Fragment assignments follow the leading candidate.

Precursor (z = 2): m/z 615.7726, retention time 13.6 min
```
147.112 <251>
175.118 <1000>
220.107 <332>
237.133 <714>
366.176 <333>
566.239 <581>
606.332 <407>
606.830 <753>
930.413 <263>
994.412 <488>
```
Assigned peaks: {"y1 +R": 175.118, "y8": 994.412, "y9^2 +H": 566.239, "b2 +VH": 237.133, "b3 +E": 366.176, "y8-CH4SO": 930.413}
Peptide matches:
1. VHEIM(ox)DEEGR (0.90)
Calculated mass: 1229.5347 Da | Error: -3.3 ppm | Explained intensity: 66% | Backbone bonds with an ion: 4 of 9 | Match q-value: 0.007 | Measured neutral mass: 1229.531 Da | Residues the ladder does not order: I4-G9

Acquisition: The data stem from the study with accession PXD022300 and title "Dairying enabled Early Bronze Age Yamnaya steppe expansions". Recorded for this sample: organism: Homo sapiens; material: dental calculus (ancient). Proteolysis: trypsin. The instrument in this experiment was Q Exactive HF.